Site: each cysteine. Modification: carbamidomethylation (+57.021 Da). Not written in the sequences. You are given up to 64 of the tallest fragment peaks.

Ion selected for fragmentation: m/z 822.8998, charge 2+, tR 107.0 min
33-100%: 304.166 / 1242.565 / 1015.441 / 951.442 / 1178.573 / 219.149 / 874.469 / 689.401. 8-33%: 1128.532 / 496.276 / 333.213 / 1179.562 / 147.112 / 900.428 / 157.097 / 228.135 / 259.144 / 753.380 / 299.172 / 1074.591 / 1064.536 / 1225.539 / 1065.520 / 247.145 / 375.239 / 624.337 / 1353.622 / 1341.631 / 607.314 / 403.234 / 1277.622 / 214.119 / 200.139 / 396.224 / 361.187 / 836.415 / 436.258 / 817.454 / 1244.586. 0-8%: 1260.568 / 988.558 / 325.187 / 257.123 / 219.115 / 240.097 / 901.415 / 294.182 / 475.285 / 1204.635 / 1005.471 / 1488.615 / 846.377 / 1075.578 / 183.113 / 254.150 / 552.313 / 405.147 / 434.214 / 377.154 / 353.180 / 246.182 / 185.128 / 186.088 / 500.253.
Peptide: GVFVNLDM[Oxidation]EQYSVK - 99%
PTMs: oxidation on M8; Cleavages seen: 11 of 13; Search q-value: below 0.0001; Source protein: L-glutamate gamma-semialdehyde dehydrogenase (B9G79_12515, A0A1Z3NA48); Stretches of unproven order: G1-V2, D7-M8
Peak identities: {"147.11": "y1+", "157.10": "b2+", "200.14": "int NL-CO", "214.12": "int VN", "219.15": "int VF-CO", "228.14": "int NL", "246.18": "y2+", "247.15": "int VF", "304.17": "b3+", "333.21": "y3+", "361.19": "int FVN", "375.24": "a4+", "403.23": "b4+", "405.15": "int M[Oxidation]EQ", "496.28": "y4+", "500.25": "b5-NH3+", "607.31": "y5-NH3+", "624.34": "y5+", "753.38": "y6+", "836.42": "y7-CH4SO+", "951.44": "y8-CH4SO+", "1015.44": "y8+", "1128.53": "y9+", "1178.57": "y10-CH4SO+", "1225.54": "y10-NH3+", "1242.57": "y10+", "1341.63": "y11+"}

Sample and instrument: The sample: organism: Bdellovibrio bacteriovorus; material: cells; extract: whole cell extract; method: Q Exactive, HCD, 120 min gradient. Digestion of the proteins employed trypsin. Frag. method: HCD.